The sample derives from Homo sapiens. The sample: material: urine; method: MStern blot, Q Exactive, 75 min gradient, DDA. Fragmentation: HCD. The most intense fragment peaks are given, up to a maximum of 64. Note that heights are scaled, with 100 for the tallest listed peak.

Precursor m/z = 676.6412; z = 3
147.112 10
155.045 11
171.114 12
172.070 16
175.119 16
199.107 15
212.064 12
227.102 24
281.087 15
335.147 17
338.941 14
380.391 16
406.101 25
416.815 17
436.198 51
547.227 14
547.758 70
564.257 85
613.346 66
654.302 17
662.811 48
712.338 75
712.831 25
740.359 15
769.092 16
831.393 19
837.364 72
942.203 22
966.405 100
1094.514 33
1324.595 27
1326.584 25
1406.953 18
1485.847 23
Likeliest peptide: GNGNNFVTEKEC[+57.0215]LQTC[+57.0215]R selected as M+1 [highly likely, 90%]
Mods: carbamidomethylation on C12 and carbamidomethylation on C16
Molecular formula: C81H131N27O30S2
Monoisotopic mass: 2025.8997 Da
Intensity explained: 64%
Cleavages seen: 10 of 16
Source protein: Protein AMBP (AMBP, P02760)
Organism: Homo sapiens
Neutral mass: 2026.902 Da (M+1 peak)
Residues the ladder does not order: G1-N2, G3-F6, T8-E9, C12-L13
Matched peaks:
155.045: b2-NH3
172.070: b2
175.119: y1
212.064: b3-NH3
335.147: y2
436.198: y3
547.227: y4-NH3
547.758: y8++
564.257: y4
654.302: y10-NH3++
662.811: y10++
712.338: y11++
837.364: y6
966.405: y7
1094.514: y8
1324.595: y10